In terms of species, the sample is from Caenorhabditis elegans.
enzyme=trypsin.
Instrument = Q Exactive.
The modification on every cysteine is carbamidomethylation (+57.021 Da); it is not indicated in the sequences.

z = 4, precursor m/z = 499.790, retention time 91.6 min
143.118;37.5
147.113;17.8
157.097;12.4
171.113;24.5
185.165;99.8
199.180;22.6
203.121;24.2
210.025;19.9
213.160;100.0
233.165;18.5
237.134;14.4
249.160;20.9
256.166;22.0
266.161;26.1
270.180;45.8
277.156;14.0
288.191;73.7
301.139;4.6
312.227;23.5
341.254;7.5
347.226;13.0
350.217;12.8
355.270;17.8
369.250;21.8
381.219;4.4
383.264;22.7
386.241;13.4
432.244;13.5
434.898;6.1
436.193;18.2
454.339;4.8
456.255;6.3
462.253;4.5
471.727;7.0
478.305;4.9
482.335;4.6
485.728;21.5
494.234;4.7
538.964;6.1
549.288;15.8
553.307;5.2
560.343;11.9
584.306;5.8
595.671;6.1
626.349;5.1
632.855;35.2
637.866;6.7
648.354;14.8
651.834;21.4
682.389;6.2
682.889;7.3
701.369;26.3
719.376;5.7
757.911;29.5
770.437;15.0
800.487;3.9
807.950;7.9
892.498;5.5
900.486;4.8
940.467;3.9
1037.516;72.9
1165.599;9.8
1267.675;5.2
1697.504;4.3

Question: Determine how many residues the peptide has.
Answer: Peptide length = 18 residues.

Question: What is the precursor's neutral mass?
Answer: That works out to 1995.131 Da: (m/z − 1.00728) × 4.

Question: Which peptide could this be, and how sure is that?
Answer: VLGLVLVHKPYEVSDVTK (prob. 99%)

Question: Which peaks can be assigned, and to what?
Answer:
- 147.11: y1
- 347.23: y3
- 462.25: y4
- 549.29: y5
- 648.35: y6
- 940.47: y8
- 1037.52: y9
- 1165.60: y10
- 651.83: y11^2
- 434.90: y11^3
- 701.37: y12^2
- 757.91: y13^2
- 892.50: y16^2
- 213.16: b2
- 270.18: b3
- 383.26: b4
- 482.34: b5
- 185.17: a2
- 355.27: a4
- 454.34: a5
- 143.12: int(LG-CO)
- 171.11: int(LG)
- 237.13: int(VH)
- 266.16: int(HK)
- 312.23: int(VLV)
- 350.22: int(LVH)

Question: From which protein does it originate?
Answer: AD domain-containing protein (CELE_M142.5, A0A486WUL5), residues 148 to 165.

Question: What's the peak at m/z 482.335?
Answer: At m/z 482.335: b5, corresponding to the first 5 residues (VLGLV), charge 1+.